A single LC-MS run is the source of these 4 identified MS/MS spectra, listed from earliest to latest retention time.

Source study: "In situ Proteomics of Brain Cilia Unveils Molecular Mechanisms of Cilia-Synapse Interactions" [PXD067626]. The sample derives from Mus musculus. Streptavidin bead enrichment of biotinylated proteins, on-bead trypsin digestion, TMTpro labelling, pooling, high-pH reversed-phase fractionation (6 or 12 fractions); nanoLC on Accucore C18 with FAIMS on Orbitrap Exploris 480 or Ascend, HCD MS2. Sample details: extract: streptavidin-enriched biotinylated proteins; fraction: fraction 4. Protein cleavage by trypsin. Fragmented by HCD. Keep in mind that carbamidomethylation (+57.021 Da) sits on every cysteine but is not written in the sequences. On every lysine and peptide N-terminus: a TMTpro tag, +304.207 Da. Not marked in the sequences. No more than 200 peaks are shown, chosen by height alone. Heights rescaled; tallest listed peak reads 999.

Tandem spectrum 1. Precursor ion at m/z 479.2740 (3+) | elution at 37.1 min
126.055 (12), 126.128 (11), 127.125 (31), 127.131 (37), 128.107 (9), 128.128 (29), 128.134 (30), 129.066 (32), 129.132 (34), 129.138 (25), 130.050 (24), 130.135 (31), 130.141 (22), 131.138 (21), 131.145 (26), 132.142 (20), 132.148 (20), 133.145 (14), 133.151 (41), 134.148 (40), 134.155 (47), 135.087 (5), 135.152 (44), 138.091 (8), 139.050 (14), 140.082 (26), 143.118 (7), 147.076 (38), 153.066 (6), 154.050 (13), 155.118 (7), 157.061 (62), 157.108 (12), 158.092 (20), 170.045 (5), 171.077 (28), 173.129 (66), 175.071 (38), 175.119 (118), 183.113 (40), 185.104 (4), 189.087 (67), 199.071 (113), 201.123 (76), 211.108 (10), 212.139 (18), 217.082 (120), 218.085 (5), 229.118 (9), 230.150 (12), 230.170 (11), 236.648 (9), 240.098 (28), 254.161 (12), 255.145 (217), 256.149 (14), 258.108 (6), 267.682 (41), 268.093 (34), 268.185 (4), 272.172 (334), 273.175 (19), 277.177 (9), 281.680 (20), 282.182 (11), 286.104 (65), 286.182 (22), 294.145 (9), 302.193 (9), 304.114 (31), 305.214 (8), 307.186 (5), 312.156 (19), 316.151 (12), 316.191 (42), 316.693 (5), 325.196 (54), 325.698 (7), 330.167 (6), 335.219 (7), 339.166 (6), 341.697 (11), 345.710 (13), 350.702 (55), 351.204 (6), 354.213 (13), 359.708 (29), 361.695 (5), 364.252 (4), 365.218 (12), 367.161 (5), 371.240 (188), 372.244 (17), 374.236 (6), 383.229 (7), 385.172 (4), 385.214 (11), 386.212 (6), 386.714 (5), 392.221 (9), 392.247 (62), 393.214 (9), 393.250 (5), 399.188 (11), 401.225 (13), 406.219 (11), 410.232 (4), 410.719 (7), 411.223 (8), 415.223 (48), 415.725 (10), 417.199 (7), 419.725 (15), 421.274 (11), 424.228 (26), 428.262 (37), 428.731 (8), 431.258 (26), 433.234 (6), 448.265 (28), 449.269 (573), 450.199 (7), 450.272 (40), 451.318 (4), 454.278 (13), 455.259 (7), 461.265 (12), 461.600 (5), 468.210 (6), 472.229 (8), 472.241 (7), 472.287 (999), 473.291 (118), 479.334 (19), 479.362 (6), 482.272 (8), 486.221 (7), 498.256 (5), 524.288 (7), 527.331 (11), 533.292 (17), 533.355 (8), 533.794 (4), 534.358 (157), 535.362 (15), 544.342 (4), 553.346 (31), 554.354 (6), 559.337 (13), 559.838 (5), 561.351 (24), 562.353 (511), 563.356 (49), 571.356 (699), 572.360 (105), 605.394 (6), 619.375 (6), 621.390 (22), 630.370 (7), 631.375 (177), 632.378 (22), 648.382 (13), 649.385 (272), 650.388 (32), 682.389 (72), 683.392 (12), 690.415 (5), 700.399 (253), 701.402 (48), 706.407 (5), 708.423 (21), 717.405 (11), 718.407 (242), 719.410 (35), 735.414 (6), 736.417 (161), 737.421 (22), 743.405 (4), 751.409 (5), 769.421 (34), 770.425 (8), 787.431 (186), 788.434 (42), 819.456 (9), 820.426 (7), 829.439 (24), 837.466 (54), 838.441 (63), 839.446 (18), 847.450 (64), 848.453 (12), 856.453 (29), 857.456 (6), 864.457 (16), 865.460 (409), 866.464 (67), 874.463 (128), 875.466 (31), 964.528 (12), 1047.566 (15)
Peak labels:
mz,ion
175.12,y1
272.17,y2
371.24,y3
472.29,y4
236.65,y4++
571.36,y5
286.18,y5++
700.40,y6
350.70,y6++
787.43,y7
874.46,y8
392.25,b1
449.27,b2
562.35,b3
649.39,b4
736.42,b5
865.46,b6
964.53,b7
157.11,y1-H2O
158.09,y1-NH3
254.16,y2-H2O
255.15,y2-NH3
354.21,y3-NH3
454.28,y4-H2O
455.26,y4-NH3
553.35,y5-H2O
277.18,y5-H2O++
682.39,y6-H2O
341.70,y6-H2O++
769.42,y7-H2O
385.21,y7-H2O++
856.45,y8-H2O
428.73,y8-H2O++
431.26,b2-H2O
544.34,b3-H2O
631.38,b4-H2O
718.41,b5-H2O
847.45,b6-H2O
1047.57,b8-H2O
364.25,a1
421.27,a2
534.36,a3
621.39,a4
708.42,a5
837.47,a6
147.08,internal-SS-CO
157.06,internal-SS-H2O
173.13,internal-IS-CO
175.07,internal-SS
183.11,internal-IS-H2O
189.09,internal-SE-CO
199.07,internal-SE-H2O
201.12,internal-IS
211.11,internal-EV-H2O
217.08,internal-SE
229.12,internal-EV
286.10,internal-SSE-H2O
304.11,internal-SSE
312.16,internal-EVT-H2O
316.15,internal-SEV
330.17,internal-EVT
417.20,internal-ISSE
305.21,tag ion
126.13,tag reporter
127.13,tag reporter
127.13,tag reporter
128.13,tag reporter
128.13,tag reporter
129.13,tag reporter
129.14,tag reporter
130.14,tag reporter
130.14,tag reporter
131.14,tag reporter
131.15,tag reporter
132.14,tag reporter
132.15,tag reporter
133.15,tag reporter
133.15,tag reporter
134.15,tag reporter
134.16,tag reporter
135.15,tag reporter
218.09,internal-SE M+1
256.15,y2-NH3 M+1
273.18,y2 M+1
351.20,y6++ M+1
372.24,y3 M+1
393.25,b1 M+1
450.27,b2 M+1
473.29,y4 M+1
535.36,a3 M+1
554.35,y5-H2O M+1
563.36,b3 M+1
572.36,y5 M+1
632.38,b4-H2O M+1
650.39,b4 M+1
683.39,y6-H2O M+1
701.40,y6 M+1
719.41,b5-H2O M+1
737.42,b5 M+1
770.43,y7-H2O M+1
788.43,y7 M+1
848.45,b6-H2O M+1
857.46,y8-H2O M+1
866.46,b6 M+1
875.47,y8 M+1
Possible sequences:
#1 SGISSEVTVPR | secure
Theoretical neutral mass: 1434.8003 Da
Precursor error: -0.1 ppm
Matched intensity: 87%
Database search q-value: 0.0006
Source protein: Tenascin-R (Tnr, Q8BYI9)

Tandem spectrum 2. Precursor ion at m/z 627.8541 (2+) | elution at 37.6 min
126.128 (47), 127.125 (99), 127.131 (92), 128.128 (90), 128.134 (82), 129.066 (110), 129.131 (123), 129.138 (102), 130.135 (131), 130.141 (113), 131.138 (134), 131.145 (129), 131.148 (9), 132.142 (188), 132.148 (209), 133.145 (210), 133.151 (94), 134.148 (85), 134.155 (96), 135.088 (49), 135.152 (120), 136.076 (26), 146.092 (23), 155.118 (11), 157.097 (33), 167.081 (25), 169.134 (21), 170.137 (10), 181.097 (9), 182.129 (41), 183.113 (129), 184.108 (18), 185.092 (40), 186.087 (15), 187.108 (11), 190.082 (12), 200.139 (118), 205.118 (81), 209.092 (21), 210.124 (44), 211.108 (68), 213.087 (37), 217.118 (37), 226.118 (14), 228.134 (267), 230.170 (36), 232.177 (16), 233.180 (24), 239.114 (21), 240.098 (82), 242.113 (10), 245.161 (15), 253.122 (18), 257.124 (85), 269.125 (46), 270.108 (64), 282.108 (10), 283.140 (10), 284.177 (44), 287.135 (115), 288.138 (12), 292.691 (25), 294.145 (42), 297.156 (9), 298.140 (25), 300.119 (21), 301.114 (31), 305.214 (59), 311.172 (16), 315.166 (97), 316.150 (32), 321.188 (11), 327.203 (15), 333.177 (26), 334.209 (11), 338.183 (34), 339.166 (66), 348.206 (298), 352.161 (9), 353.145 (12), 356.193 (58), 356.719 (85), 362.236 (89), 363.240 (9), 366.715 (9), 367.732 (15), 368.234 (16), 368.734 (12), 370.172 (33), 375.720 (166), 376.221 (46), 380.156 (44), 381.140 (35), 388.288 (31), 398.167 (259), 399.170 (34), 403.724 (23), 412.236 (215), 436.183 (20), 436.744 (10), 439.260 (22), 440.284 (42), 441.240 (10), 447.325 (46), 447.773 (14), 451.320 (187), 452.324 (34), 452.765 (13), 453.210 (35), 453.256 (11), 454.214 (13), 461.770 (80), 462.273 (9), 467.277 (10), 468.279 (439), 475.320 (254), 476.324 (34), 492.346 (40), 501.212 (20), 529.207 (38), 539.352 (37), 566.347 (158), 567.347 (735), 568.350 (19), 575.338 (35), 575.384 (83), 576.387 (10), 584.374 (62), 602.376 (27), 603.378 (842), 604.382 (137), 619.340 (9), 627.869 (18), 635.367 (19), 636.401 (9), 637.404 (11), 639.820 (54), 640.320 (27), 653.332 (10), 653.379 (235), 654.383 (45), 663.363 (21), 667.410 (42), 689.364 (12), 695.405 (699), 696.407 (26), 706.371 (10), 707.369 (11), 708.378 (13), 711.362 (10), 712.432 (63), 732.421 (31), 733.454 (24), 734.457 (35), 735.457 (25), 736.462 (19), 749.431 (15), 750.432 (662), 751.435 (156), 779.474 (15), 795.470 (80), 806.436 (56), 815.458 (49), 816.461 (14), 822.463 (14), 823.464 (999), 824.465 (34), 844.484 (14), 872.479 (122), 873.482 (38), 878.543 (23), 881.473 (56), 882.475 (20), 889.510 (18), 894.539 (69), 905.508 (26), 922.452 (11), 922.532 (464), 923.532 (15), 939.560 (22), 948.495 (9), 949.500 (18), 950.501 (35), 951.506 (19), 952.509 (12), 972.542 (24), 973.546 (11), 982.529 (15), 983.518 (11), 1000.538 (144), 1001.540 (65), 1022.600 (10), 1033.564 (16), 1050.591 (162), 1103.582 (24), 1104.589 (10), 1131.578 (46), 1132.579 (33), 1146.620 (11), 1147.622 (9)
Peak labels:
mz,ion
205.12,y2
333.18,y3
468.28,b1
567.35,b2
695.41,b3
823.46,b4
922.53,b5
1050.59,b6
187.11,y2-H2O
315.17,y3-H2O
316.15,y3-NH3
806.44,b4-NH3
905.51,b5-NH3
1033.56,b6-NH3
440.28,a1
539.35,a2
667.41,a3
795.47,a4
894.54,a5
1022.60,a6
619.34,prec-NH3++
327.20,internal-VQV
356.19,internal-VQQ
136.08,immonium Y
305.21,tag ion
126.13,tag reporter
127.13,tag reporter
127.13,tag reporter
128.13,tag reporter
128.13,tag reporter
129.13,tag reporter
129.14,tag reporter
130.14,tag reporter
130.14,tag reporter
131.14,tag reporter
131.15,tag reporter
131.15,tag reporter
132.14,tag reporter
132.15,tag reporter
133.15,tag reporter
133.15,tag reporter
134.15,tag reporter
134.16,tag reporter
135.15,tag reporter
568.35,b2 M+1
696.41,b3 M+1
824.47,b4 M+1
923.53,b5 M+1
Possible sequences:
#1 YVQQVQVS | secure
Theoretical neutral mass: 1253.6940 Da
Precursor error: -0.3 ppm
Matched intensity: 44%
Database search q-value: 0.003
Source protein: NADH dehydrogenase [ubiquinone] iron-sulfur protein 3, mitochondrial (Ndufs3, Q9DCT2)

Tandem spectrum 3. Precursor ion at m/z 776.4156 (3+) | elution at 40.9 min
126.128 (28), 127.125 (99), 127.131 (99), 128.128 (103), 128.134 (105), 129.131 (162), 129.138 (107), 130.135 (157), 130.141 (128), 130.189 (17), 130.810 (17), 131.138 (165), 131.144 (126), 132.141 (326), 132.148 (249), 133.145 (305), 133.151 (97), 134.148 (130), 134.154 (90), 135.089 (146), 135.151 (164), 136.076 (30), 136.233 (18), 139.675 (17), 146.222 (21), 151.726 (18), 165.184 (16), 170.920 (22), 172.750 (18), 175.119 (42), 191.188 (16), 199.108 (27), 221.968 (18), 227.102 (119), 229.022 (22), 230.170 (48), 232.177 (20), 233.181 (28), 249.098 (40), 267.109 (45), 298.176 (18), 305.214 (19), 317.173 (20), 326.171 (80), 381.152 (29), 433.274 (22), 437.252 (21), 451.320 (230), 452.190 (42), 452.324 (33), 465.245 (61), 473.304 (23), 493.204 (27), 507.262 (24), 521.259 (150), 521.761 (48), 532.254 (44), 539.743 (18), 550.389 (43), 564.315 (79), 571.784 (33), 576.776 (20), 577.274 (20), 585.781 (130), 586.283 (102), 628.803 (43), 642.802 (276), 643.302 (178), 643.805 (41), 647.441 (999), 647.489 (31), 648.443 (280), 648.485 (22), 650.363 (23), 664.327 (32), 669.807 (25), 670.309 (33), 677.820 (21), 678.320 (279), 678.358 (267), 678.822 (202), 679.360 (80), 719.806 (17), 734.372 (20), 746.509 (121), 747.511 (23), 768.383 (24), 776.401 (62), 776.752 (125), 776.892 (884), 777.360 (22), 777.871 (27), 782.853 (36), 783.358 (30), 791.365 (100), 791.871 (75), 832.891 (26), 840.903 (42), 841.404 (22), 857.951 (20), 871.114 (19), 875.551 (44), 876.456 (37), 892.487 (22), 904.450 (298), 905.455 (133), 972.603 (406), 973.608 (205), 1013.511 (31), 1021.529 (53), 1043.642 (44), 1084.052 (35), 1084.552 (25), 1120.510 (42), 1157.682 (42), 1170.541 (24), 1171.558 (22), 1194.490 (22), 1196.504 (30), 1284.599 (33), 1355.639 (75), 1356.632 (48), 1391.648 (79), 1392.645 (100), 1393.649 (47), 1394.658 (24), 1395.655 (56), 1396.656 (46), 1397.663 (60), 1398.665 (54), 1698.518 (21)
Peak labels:
mz,ion
451.32,y1
550.39,y2
647.44,y3
746.51,y4
875.55,y5
972.60,y6
1043.64,y7
1157.68,y8
465.25,b1
564.32,b2
678.36,b3
904.45,b5
521.26,b6++
585.78,b7++
1284.60,b8
642.80,b8++
1355.64,b9
678.32,b9++
791.37,b11++
840.90,b12++
576.78,b7-H2O++
669.81,b9-NH3++
782.85,b11-NH3++
437.25,a1
650.36,a3
876.46,a5
199.11,internal-PE-CO
227.10,internal-PE
249.10,internal-EH-H2O
267.11,internal-EH
326.17,internal-PEV
381.15,internal-HEN
452.19,internal-HENA
493.20,internal-PEHE
305.21,tag ion
126.13,tag reporter
127.13,tag reporter
127.13,tag reporter
128.13,tag reporter
128.13,tag reporter
129.13,tag reporter
129.14,tag reporter
130.14,tag reporter
130.14,tag reporter
131.14,tag reporter
131.14,tag reporter
132.14,tag reporter
132.15,tag reporter
133.15,tag reporter
133.15,tag reporter
134.15,tag reporter
134.15,tag reporter
135.15,tag reporter
452.32,y1 M+1
521.76,b6++ M+1
577.27,b7-H2O++ M+1
586.28,b7++ M+1
643.30,b8++ M+1
643.81,b8++ M+2
648.44,y3 M+1
670.31,b9-NH3++ M+1
678.82,b9++ M+1
679.36,b3 M+1
747.51,y4 M+1
783.36,b11-NH3++ M+1
791.87,b11++ M+1
841.40,b12++ M+1
905.46,b5 M+1
973.61,y6 M+1
1356.63,b9 M+1
Possible sequences:
#1 CVNPEHENAPEVPVK | secure
Theoretical neutral mass: 2326.2237 Da
Precursor error: +0.6 ppm
Matched intensity: 74%
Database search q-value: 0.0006
Source protein: Plexin-A1 (Plxna1, P70206)

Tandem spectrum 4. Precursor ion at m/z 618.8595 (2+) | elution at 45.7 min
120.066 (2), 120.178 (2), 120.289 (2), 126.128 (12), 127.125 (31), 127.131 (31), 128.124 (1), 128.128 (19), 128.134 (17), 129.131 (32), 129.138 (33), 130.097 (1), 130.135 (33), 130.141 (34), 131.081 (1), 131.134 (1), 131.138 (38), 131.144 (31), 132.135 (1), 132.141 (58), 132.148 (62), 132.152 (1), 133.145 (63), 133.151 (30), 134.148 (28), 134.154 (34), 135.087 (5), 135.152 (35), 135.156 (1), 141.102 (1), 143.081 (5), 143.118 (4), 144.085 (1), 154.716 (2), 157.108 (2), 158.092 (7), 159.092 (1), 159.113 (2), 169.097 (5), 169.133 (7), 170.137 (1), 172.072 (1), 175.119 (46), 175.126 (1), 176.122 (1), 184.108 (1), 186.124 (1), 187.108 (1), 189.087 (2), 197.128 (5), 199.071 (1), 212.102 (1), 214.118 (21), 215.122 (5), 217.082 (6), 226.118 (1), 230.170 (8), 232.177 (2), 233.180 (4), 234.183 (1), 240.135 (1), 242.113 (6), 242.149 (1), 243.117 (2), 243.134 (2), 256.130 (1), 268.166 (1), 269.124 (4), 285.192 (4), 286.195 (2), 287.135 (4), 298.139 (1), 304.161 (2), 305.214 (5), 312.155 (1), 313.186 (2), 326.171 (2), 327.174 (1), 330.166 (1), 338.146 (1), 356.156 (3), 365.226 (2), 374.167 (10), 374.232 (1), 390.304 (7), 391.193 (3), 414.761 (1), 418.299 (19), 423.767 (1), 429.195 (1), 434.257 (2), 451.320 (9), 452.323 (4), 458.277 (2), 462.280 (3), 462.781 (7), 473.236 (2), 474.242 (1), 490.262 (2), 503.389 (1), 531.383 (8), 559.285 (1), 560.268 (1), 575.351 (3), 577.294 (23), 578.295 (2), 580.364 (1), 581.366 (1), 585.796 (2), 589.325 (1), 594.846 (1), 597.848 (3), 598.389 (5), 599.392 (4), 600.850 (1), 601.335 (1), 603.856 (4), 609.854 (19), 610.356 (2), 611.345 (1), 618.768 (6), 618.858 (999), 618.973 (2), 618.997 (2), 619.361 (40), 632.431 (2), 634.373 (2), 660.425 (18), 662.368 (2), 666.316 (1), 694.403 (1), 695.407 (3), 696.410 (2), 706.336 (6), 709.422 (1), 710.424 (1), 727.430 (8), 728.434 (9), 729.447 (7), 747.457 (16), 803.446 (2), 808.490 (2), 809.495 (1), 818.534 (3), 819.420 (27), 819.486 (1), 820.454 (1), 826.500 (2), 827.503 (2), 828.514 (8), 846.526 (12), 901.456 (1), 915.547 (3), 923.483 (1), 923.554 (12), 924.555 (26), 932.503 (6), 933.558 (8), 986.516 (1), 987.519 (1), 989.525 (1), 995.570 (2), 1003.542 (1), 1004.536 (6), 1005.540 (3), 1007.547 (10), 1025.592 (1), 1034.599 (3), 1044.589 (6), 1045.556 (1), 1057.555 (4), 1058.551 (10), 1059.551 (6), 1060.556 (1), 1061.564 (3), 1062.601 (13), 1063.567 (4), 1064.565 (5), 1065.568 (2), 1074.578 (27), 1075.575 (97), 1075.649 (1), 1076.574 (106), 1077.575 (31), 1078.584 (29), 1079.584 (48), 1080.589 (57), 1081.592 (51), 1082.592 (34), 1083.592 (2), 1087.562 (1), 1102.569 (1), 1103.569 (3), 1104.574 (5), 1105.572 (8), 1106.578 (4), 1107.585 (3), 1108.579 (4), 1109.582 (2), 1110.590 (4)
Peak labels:
mz,ion
175.12,y1
304.16,y2
391.19,y3
490.26,y4
577.29,y5
706.34,y6
819.42,y7
418.30,b1
531.38,b2
660.43,b3
747.46,b4
846.53,b5
933.56,b6
1062.60,b7
157.11,y1-H2O
158.09,y1-NH3
287.14,y2-NH3
374.17,y3-NH3
473.24,y4-NH3
559.29,y5-H2O
560.27,y5-NH3
729.45,b4-H2O
828.51,b5-H2O
915.55,b6-H2O
1044.59,b7-H2O
390.30,a1
503.39,a2
632.43,a3
818.53,a5
1034.60,a7
609.85,prec-H2O++
618.86,prec++
312.16,internal-LES-H2O
330.17,internal-LES
305.21,tag ion
126.13,tag reporter
127.13,tag reporter
127.13,tag reporter
128.12,tag reporter
128.13,tag reporter
128.13,tag reporter
129.13,tag reporter
129.14,tag reporter
130.14,tag reporter
130.14,tag reporter
131.13,tag reporter
131.14,tag reporter
131.14,tag reporter
132.14,tag reporter
132.14,tag reporter
132.15,tag reporter
132.15,tag reporter
133.15,tag reporter
133.15,tag reporter
134.15,tag reporter
134.15,tag reporter
135.15,tag reporter
135.16,tag reporter
176.12,y1 M+1
474.24,y4-NH3 M+1
578.30,y5 M+1
610.36,prec-H2O++ M+1
619.36,prec++ M+1
Possible sequences:
#1 ILESVSER | secure
Theoretical neutral mass: 1235.7046 Da
Precursor error: -0.1 ppm
Matched intensity: 69%
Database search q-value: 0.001
Source protein: STE20-like serine/threonine-protein kinase (Slk, O54988)